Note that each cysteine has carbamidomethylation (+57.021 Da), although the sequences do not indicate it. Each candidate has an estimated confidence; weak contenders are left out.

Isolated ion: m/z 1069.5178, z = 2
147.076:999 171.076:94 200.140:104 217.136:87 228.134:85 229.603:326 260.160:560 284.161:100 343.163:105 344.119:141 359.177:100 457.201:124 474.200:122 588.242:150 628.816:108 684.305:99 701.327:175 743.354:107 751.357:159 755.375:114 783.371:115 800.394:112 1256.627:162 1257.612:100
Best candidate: MLNDNIVQSLAGMMATTSLQ 90%
Modifications: none; Mass error: -0.3 ppm; Explained intensity: 78%; Bonds covered: 9 of 19; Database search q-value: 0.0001; Species: Caenorhabditis elegans; Order taken from the database: M1-N3, Q8-G12, M14-S18
Fragment ions: 147.076 y1; 260.160 y2; 701.327 b6; 1256.627 b12; 751.357 y7; 588.242 b5; 344.119 internal-NDN; 457.201 internal-LNDN; 474.200 b4; 783.371 b7-NH3; 800.394 b7; 343.163 internal-LND; 200.140 internal-LN-CO; 359.177 b3; 684.305 b6-NH3; 217.136 a2; 228.134 internal-LN

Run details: Taxon: Caenorhabditis elegans. The study asks how C. elegans encodes a learned salt concentration, and seeks neuronal targets of the kinase PKC-1. Neuron-specific proteins were biotinylated by pan-neuronal TurboID and enriched with streptavidin. Total and phosphopeptide profiles were then compared between pkc-1 loss-of-function mutants and worms expressing gain-of-function pkc-1 pan-neuronally, in triplicate. Conditions of this sample: material: whole animals, neuronal proteins labelled by TurboID; genotype: pkc-1(nj3) loss of function; pan-neuronal TurboID; time: young adult; extract: streptavidin-enriched proteins, total peptides. The peptides come from proteins digested with trypsin. The measurements used Q Exactive HF as the mass spectrometer and HCD for fragmentation.